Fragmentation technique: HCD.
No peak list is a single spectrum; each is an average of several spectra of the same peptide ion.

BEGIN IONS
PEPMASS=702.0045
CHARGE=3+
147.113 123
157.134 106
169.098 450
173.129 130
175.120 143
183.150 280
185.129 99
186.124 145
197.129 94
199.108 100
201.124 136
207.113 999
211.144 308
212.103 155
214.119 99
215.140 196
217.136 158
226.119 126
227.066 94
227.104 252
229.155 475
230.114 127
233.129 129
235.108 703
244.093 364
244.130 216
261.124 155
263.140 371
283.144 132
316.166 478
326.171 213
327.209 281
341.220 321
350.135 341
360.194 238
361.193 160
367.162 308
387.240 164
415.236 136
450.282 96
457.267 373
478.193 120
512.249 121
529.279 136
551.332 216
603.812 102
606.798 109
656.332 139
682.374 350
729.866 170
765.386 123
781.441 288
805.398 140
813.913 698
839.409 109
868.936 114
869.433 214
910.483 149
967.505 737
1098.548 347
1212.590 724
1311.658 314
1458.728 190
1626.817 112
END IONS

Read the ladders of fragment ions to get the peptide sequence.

Charge 3+ and m/z 702.0045 put the neutral mass of the precursor at 2102.992 Da.

The y ions, taken from the C-terminus, build up from water plus a proton (19.018):
y1 147.113: +128.095 = K
y3 450.282: +303.169 = a gap consistent with F + R
y4 551.332: +101.050 = T
y5 682.374: +131.042 = M
y6 781.441: +99.067 = V
y7 910.483: +129.042 = E
y8 967.505: +57.022 = G
y9 1098.548: +131.043 = M
y10 1212.590: +114.042 = N
y11 1311.658: +99.068 = V
y12 1458.728: +147.070 = F
y14 1626.817: +168.089 = a gap consistent with A + P
Last y ion to whole peptide (MH+): 477.18 = an unresolved gap

b ladder from the N-terminus, baseline proton = 1.007:
b2 235.108: +234.101 = a gap consistent with A + Y, or F + S, or H + P
b3 350.135: +115.027 = D
b4 478.193: +128.058 = Q

Combined: [234.101 Da]DQ[168.089 Da]FVNMGEVMT[303.169 Da]K. These steps give only the mass of each gap.

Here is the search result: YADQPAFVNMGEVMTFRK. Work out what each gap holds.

YA weighs 234.100, for the gap of 234.101.
PA weighs 168.090, for the gap of 168.089.
FR weighs 303.170, for the gap of 303.169.
The peptide's calculated mass is 2102.992 Da.

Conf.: 0.99
Annotated peaks:
ion	m/z
y1	147.113
int(PA)	169.098
int(VN-CO)	186.124
a2	207.113
int(VN)	214.119
int(QP)	226.119
b2	235.108
int(DQ)	244.093
int(PAF)	316.166
b3	350.135
int(FVN)	361.193
int(PAFV)	415.236
y3	450.282
b4	478.193
int(PAFVN)	529.279
y4	551.332
y10 2+	606.798
y11 2+	656.332
y5	682.374
y12 2+	729.866
y13 2+	765.386
y6	781.441
y14-NH3 2+	805.398
y14 2+	813.913
y15-H2O 2+	868.936
y15-NH3 2+	869.433
y7	910.483
y8	967.505
y9	1098.548
y10	1212.590
y11	1311.658
y12	1458.728
y14	1626.817